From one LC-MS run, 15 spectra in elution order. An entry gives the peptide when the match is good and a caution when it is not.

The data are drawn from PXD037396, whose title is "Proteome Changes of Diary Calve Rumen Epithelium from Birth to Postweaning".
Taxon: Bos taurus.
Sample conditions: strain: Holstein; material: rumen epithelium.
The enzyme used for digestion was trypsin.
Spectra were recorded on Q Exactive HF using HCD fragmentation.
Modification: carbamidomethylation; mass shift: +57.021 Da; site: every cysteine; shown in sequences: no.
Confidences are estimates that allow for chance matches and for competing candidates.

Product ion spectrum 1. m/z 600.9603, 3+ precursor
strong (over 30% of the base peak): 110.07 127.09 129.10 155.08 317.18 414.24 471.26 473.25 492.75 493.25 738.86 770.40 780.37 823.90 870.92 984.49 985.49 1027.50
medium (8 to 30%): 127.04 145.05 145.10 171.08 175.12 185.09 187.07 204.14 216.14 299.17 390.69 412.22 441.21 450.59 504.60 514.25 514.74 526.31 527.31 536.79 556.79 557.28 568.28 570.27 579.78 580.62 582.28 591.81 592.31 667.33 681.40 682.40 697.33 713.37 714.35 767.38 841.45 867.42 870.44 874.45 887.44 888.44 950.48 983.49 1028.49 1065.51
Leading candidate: GPP[Oxidation]GP[Oxidation]P[Oxidation]GKDGLP[Oxidation]GHP[Oxidation]GQR
Probability: 75%
Other contenders: nothing close
Precursor neutral mass: 1799.859 Da
Fragment ions: {"imm H": 110.07, "a2": 127.09, "b2": 155.08, "y1": 175.12, "int P[Oxidation]GK": 299.17, "y7^2": 390.69, "int P[Oxidation]P[Oxidation]GK": 412.22, "int KDGL": 414.24, "y4": 473.25, "y6": 667.33, "y14^2": 738.86, "y15^2": 767.38, "y7": 780.37, "y16^2": 823.90, "y9": 950.48, "y10": 1065.51}

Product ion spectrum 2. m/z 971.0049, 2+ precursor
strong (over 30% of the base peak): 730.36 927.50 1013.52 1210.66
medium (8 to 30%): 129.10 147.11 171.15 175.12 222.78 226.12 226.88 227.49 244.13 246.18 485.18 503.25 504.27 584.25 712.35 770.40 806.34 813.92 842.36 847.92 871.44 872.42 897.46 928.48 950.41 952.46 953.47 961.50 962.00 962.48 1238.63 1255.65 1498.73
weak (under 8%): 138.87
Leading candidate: VVDKGGENKPSVPEEEVK with an M+1 precursor
Probability: 99%
Other contenders: nothing close
Modified residues: none
Chemical formula: C83H138N22O31
Precursor neutral mass: 1939.995 Da (M+1 peak)
Order taken from the database: G5-E7, N8-K9, P10-V12, P13-E14
Fragment ions: {"y1-18": 129.10, "y1": 147.11, "a2": 171.15, "int DK": 244.13, "y2": 246.18, "y4": 504.27, "int PEEEV": 584.25, "y6-18": 712.35, "y6": 730.36, "y15^2": 813.92, "b16^2": 847.92, "y16^2": 871.44, "b17^2": 897.46, "b9": 927.50, "p-18^2": 961.50, "p-17^2": 962.00, "y9": 1013.52, "b12": 1210.66, "y11-17": 1238.63, "y11": 1255.65, "y14": 1498.73}

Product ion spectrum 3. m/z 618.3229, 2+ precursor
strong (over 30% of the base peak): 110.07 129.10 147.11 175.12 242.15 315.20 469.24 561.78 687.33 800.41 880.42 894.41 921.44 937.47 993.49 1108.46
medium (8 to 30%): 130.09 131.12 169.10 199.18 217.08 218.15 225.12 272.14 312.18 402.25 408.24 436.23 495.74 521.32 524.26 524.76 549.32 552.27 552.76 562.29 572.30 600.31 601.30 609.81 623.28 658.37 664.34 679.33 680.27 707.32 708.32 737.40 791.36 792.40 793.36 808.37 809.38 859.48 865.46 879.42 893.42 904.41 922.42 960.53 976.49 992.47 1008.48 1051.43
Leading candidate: LGQHLDQEPAK
Probability: 99%
Other contenders: nothing close
Modified residues: none
Chemical formula: C53H86N16O18
Precursor neutral mass: 1234.631 Da
Order taken from the database: G2-Q3
Fragment ions: {"imm H": 110.07, "y1-18": 129.10, "y1-17": 130.09, "y1": 147.11, "int PA": 169.10, "y2": 218.15, "y3": 315.20, "a4": 408.24, "b4": 436.23, "y8^2": 469.24, "a5": 521.32, "y9-18^2": 524.26, "y9-17^2": 524.76, "b5": 549.32, "y10^2": 561.78, "y5": 572.30, "p-17^2": 609.81, "b6": 664.34, "y6": 687.33, "b7": 792.40, "y7": 800.41, "b8-17": 904.41, "b8": 921.44, "y8": 937.47}

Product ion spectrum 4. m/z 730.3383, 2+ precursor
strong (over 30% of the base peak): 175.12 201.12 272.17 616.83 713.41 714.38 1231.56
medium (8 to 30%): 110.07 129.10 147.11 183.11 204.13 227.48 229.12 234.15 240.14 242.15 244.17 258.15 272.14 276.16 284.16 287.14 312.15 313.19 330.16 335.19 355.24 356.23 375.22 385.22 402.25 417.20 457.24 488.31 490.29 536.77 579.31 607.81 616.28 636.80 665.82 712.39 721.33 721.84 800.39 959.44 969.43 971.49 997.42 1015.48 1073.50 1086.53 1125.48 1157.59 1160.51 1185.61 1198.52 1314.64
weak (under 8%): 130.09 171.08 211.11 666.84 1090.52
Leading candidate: EVASNTEMIQTSK plus a sodium ion in place of a proton (+21.982 Da), site not determined
Probability: 90%
Other contenders: nothing close
Precursor neutral mass: 1458.662 Da
Fragment ions: {"y1-18": 129.10, "y1-17": 130.09, "y1": 147.11, "a2": 201.12, "b2-18": 211.11, "b2": 229.12, "y2": 234.15, "int VAS-18": 240.14, "int VAS": 258.15, "y3": 335.19, "y11^2": 616.28, "y12^2": 665.82, "p-18^2": 721.33, "y8": 959.44, "a9": 969.43, "b9": 997.42, "y9": 1073.50, "b10": 1125.48, "y10": 1160.51, "y11": 1231.56}

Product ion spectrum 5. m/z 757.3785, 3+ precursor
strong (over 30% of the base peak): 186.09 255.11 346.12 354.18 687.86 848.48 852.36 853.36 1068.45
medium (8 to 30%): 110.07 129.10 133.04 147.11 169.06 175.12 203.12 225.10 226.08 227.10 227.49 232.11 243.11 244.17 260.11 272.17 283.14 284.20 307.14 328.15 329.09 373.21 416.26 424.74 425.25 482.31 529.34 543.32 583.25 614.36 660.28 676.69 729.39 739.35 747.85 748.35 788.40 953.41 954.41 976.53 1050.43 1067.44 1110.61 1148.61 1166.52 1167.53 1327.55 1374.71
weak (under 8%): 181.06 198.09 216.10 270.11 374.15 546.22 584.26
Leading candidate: QNPGQAVSNPETAQPHAGTLPR
Probability: 90%
Other contenders: nothing close
Modified residues: none
Chemical formula: C95H152N32O33
Precursor neutral mass: 2269.114 Da
Order taken from the database: Q1-N2, P3-V7, S8-N9, P10-E11, T12-A13, P15-H16, G18-L20
Fragment ions: {"imm H": 110.07, "y1": 175.12, "b2-18": 225.10, "b2-17": 226.08, "b2": 243.11, "y2": 272.17, "int PGQ": 283.14, "int PET": 328.15, "int PGQA": 354.18, "y8^2": 424.74, "y5": 543.32, "y6": 614.36, "y13^2": 687.86, "y15^2": 788.40, "y8": 848.48, "y9": 976.53, "y11": 1148.61, "y13": 1374.71}

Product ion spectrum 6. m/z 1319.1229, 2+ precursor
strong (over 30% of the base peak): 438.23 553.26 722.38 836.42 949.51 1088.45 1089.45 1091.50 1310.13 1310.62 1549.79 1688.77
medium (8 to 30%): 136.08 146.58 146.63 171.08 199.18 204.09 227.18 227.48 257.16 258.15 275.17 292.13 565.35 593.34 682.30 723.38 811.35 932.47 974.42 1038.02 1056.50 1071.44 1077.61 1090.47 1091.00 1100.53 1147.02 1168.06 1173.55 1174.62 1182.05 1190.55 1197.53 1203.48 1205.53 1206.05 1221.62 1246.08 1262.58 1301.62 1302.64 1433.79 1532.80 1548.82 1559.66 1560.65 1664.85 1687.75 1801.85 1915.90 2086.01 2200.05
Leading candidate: LLTQHENIKN[Deamidated]EIDNYEEDYQK
Probability: 85%
Other contenders: LLTQHENIKNEIDNYEEDYQK with an M+1 precursor (5%)
Modified residues: deamidation on N10
Chemical formula: C114H173N29O43
Precursor neutral mass: 2636.231 Da
Order taken from the database: T3-Q4, N10-I12
Fragment ions (first sequence): {"imm Y": 136.08, "a2": 199.18, "b2": 227.18, "y2-18": 257.16, "y2-17": 258.15, "y2": 275.17, "int YQ": 292.13, "y3": 438.23, "y4": 553.26, "a5": 565.35, "b5": 593.34, "y5": 682.30, "b6": 722.38, "y6": 811.35, "b7": 836.42, "b8-17": 932.47, "b8": 949.51, "y7": 974.42, "y8-17": 1071.44, "b9": 1077.61, "y8": 1088.45, "y17^2": 1091.50, "b18^2": 1100.53, "y18-17^2": 1147.02, "b10-18": 1174.62, "b19^2": 1182.05, "y19-17^2": 1197.53, "y9": 1203.48, "y19^2": 1206.05, "b20^2": 1246.08, "y20^2": 1262.58, "p-18^2": 1310.13, "p-17^2": 1310.62, "b13": 1549.79, "y12": 1560.65, "y14": 1801.85, "b18": 2200.05}

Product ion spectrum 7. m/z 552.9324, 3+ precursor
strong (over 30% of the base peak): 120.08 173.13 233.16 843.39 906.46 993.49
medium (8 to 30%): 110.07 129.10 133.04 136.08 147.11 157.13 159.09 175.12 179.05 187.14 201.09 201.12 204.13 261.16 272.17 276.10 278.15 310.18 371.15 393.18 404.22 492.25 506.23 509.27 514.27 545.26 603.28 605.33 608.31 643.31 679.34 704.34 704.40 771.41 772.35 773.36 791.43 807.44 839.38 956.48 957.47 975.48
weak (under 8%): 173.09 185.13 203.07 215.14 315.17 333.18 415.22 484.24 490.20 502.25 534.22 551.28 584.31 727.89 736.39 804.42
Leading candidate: TIKDDMLCAGFAEGK with an M+1 precursor
Probability: 99%
Other contenders: nothing close
Modified residues: only the fixed ones
Chemical formula: C70H114N18O24S2
Precursor neutral mass: 1655.775 Da (M+1 peak)
Order taken from the database: T1-I2, K3-L7
Fragment ions: {"imm F": 120.08, "y1-18": 129.10, "imm C(cam)": 133.04, "y1": 147.11, "a2": 187.14, "y2": 204.13, "b2": 215.14, "y3-18": 315.17, "y3": 333.18, "y4": 404.22, "y5": 551.28, "y6": 608.31, "y7": 679.34, "y8": 839.38}

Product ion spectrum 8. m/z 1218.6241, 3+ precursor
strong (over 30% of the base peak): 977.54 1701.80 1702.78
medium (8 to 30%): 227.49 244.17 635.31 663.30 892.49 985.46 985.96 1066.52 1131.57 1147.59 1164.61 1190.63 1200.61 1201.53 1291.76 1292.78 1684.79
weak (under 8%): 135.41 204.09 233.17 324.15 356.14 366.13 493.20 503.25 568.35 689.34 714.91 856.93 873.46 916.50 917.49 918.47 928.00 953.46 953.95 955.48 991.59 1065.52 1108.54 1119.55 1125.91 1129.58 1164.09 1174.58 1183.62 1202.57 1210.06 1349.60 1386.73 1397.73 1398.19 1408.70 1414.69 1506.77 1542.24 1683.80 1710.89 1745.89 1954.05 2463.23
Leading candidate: IFPPESSTPVGAAAPPSAASAPAAVHSGPPDKPLSNMK with an M+2 precursor
Probability: 60%
Other contenders: nothing close
Precursor neutral mass: 3652.850 Da (M+2 peak)
Fragment ions: {"a2": 233.17, "y17^2": 873.46, "y24^2": 1164.09, "y11": 1183.62, "y14": 1506.77, "y17": 1745.89}

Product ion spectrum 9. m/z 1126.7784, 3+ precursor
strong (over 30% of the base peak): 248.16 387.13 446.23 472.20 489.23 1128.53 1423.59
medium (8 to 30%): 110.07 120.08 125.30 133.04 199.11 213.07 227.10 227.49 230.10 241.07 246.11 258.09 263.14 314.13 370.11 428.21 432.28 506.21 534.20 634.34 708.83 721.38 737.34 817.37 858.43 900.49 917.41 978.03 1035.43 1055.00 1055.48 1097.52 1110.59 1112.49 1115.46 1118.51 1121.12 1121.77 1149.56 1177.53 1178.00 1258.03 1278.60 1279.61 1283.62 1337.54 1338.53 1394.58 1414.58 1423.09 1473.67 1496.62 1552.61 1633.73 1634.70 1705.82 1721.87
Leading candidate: none found
Precursor neutral mass: 3377.313 Da

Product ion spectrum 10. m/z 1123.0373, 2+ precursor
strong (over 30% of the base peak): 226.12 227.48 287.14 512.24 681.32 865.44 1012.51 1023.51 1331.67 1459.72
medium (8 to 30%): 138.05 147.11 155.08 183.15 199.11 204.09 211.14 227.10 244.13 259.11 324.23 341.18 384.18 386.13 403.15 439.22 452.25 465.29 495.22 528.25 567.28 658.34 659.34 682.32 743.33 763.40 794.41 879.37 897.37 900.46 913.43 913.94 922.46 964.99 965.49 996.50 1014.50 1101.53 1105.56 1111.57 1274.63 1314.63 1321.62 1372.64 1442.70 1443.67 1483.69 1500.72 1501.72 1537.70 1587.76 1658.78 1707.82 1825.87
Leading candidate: SGSGNPERQGYVFALNQYEK with an M+1 precursor
Probability: 95%
Other contenders: nothing close
Modified residues: none
Chemical formula: C98H146N28O33
Precursor neutral mass: 2244.060 Da (M+1 peak)
Order taken from the database: S1-N5, P6-R8, Y18-E19
Fragment ions: {"y1": 147.11, "int SGN": 259.11, "b5-17": 386.13, "b5": 403.15, "y3": 439.22, "y4": 567.28, "y5": 681.32, "y6": 794.41, "y7": 865.44, "y8": 1012.51, "y9": 1111.57, "y10": 1274.63, "y11-17": 1314.63, "y11": 1331.67, "y12-17": 1442.70, "y12": 1459.72}

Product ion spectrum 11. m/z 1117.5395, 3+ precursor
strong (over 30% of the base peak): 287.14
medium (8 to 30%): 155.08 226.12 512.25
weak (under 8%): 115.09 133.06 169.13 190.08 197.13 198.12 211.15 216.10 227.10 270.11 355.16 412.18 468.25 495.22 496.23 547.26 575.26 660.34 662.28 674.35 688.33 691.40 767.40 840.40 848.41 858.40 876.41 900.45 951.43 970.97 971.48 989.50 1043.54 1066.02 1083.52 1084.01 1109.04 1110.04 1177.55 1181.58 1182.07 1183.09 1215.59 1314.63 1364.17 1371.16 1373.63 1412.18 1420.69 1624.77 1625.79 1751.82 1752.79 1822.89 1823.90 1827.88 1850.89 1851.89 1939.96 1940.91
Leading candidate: IPEQGYSTLPEPCPVRDPEPVYTNVPQPGN
Probability: 90%
Other contenders: nothing close
Modified residues: only the fixed ones
Chemical formula: C148H224N38O49S
Precursor neutral mass: 3349.597 Da
Order taken from the database: I1-P2, E3-Q4, G5-Y6, S7-T8, P10-E11, P12-D17, P20-V21, Y22-V25, P26-Q27
Fragment ions: {"y1": 133.06, "int PG": 155.08, "int PV-28": 169.13, "y2": 190.08, "int PV": 197.13, "int PQ-28": 198.12, "b2": 211.15, "int TN": 216.10, "int PQ": 226.12, "int PE": 227.10, "y3-17": 270.11, "y3": 287.14, "int PEQ": 355.16, "int PEQG": 412.18, "b4": 468.25, "y5-17": 495.22, "y5": 512.25, "a6": 660.34, "int PEQGYS": 662.28, "int PVYTNV": 674.35, "b6": 688.33, "a8": 848.41, "b8-18": 858.40, "b8": 876.41, "b9-18": 971.48, "b9": 989.50, "b19^2": 1083.52, "b21^2": 1181.58, "b21^2 iso1": 1182.07, "b11": 1215.59, "y12": 1314.63, "b17": 1939.96}

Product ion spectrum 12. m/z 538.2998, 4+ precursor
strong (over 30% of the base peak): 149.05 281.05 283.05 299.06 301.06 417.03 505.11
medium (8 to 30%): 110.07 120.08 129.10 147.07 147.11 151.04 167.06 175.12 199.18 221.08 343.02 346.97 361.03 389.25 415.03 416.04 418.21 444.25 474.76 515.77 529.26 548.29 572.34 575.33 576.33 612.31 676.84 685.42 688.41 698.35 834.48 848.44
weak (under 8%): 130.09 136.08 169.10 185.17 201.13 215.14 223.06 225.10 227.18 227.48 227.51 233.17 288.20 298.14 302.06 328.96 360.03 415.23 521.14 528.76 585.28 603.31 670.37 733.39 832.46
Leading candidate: QGRN[Deamidated]GAIHIFQEIIKPAEK
Probability: 95%
Other contenders: nothing close
Modified residues: deamidation on N4
Chemical formula: C96H156N28O28
Precursor neutral mass: 2149.170 Da
Order taken from the database: Q1-A6, P16-E18
Fragment ions: {"imm H": 110.07, "imm F": 120.08, "y1-18": 129.10, "y1-17": 130.09, "y1": 147.11, "b8^2": 418.21, "y4": 444.25, "b9^2": 474.76, "b10^2": 548.29, "y5": 572.34, "b6": 585.28, "b11-18^2": 603.31, "b11^2": 612.31, "b12^2": 676.84, "y6": 685.42, "b7": 698.35, "b13^2": 733.39}

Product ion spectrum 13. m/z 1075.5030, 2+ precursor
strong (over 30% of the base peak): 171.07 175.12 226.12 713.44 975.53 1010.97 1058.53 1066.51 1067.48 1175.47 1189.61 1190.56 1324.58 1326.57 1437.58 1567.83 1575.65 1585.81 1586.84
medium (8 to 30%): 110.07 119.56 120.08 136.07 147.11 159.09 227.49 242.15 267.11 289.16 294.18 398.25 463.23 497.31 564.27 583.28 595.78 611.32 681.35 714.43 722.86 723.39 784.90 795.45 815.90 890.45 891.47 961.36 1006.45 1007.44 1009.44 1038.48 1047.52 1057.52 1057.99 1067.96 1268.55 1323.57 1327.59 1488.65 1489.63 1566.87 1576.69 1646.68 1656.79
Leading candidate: EHINLGCDVDFDIAGPSIR + a sodium ion in place of a proton (+21.982 Da) (site open)
Probability: 25%
Other contenders: nothing close
Precursor neutral mass: 2148.991 Da
Fragment ions: {"imm H": 110.07, "imm F": 120.08, "y1": 175.12, "int AGP": 226.12, "int IAG": 242.15, "b2": 267.11, "y7": 713.44, "b8": 961.36, "y9": 975.53, "y18^2": 1010.97, "p-18^2": 1066.51, "b10": 1175.47, "y11": 1189.61, "b12": 1437.58, "y15": 1656.79}

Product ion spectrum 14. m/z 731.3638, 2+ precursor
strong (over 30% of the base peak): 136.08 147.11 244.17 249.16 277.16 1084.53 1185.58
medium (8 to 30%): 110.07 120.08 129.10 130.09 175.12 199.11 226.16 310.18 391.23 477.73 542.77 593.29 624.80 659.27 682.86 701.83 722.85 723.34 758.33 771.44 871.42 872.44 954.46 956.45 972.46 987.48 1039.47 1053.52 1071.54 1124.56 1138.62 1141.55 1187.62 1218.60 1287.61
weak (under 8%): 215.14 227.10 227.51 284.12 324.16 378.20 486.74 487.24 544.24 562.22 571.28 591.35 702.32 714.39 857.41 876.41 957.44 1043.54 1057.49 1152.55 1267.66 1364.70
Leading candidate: YITPDELANLYK, carrying a sodium ion in place of a proton (+21.982 Da) at an undetermined site
Probability: 90%
Other contenders: nothing close
Precursor neutral mass: 1460.713 Da
Fragment ions: {"y1-18": 129.10, "y1-17": 130.09, "imm Y": 136.08, "y1": 147.11, "int TP": 199.11, "int IT": 215.14, "a2": 249.16, "b2": 277.16, "y2": 310.18, "b3": 378.20, "y9^2": 542.77, "y10^2": 593.29, "p-17^2": 722.85, "p-17^2 iso1": 723.34, "y7": 872.44, "y8": 987.48, "b9": 1039.47, "y9": 1084.53, "a10": 1124.56, "b10": 1152.55, "y10": 1185.58}

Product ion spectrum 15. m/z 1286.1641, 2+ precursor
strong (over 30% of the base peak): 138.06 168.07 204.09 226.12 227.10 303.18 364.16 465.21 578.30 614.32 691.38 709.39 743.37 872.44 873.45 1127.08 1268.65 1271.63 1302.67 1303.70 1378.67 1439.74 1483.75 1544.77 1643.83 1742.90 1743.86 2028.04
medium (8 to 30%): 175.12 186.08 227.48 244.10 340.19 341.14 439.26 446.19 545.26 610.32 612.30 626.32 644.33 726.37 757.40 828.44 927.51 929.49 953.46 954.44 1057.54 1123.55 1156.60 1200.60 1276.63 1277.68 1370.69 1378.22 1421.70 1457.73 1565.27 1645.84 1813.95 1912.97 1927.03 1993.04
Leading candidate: TTNEVVLAVGFHPTDANIIITCGK with an M+1 precursor
Probability: 99%
Other contenders: nothing close
Modified residues: only the fixed ones
Chemical formula: C113H184N30O36S
Precursor neutral mass: 2570.314 Da (M+1 peak)
Order taken from the database: T1-E4, G10-F11, P13-I18, C22-K24
Fragment ions: {"y3": 364.16, "b4": 446.19, "y4": 465.21, "b5": 545.26, "y5": 578.30, "int PTDANI": 612.30, "b6-18": 626.32, "b6": 644.33, "y6": 691.38, "b7": 757.40, "b8": 828.44, "b9": 927.51, "b12": 1268.65, "y12": 1302.67, "y13-18": 1421.70, "y13": 1439.74, "y15": 1643.83, "y16": 1742.90, "y17": 1813.95, "y18": 1927.03, "b19": 1993.04}